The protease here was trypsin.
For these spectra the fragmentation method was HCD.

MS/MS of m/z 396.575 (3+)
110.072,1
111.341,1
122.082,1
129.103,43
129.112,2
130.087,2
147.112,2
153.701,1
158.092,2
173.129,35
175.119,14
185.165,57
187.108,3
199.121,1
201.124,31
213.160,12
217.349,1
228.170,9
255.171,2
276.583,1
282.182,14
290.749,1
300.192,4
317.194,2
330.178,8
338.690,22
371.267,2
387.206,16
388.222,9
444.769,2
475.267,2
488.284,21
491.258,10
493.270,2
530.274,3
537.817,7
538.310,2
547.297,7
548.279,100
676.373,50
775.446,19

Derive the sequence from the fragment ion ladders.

Charge 3+ and m/z 396.575 put the neutral mass of the precursor at 1186.703 Da.

y ions: C-terminus first, starting mass water plus a proton (19.018):
y1 175.119: +156.101 = R
y3 317.194: +142.075 = a mass that would fit A + A
y5 491.258: +174.064 = a mass that would fit S + S
y6 548.279: +57.021 = G
y7 676.373: +128.094 = K
y8 775.446: +99.073 = V
Last y ion to MH+: 412.26 = an unresolved gap

b ions: N-terminus first, starting mass one proton (1.007):
b2 213.160: +212.153 = a mass that would fit L/I + V
b3 300.192: +87.032 = S

b 300.192 plus y 775.446 differs from the neutral mass plus two protons by 113.08 = L/I

The steps fix {212.153}SLVKG{174.064}{142.075}R, where a mass stands for residues that they leave open. L stands for leucine or isoleucine, which have the same mass.

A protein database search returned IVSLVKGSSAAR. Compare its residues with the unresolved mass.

212.153 Da is IV, whose residues add up to 212.152.
174.064 Da is SS, whose residues add up to 174.064.
142.075 Da is AA, whose residues add up to 142.074.
Its calculated mass is 1186.703 Da, and the precursor gives 1186.703.

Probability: 99%
Fragment ions: 158.092 = y1-NH3 | 173.129 = int(SL-CO) | 175.119 = y1 | 185.165 = a2 | 187.108 = int(VS) | 201.124 = int(SL) | 213.160 = b2 | 228.170 = int(VK) | 282.182 = b3-H2O | 300.192 = b3 | 317.194 = y3 | 330.178 = y7-NH3++ | 338.690 = y7++ | 388.222 = y8++ | 444.769 = y9++ | 488.284 = y10++ | 491.258 = y5 | 530.274 = y6-H2O | 537.817 = y11++ | 548.279 = y6 | 676.373 = y7 | 775.446 = y8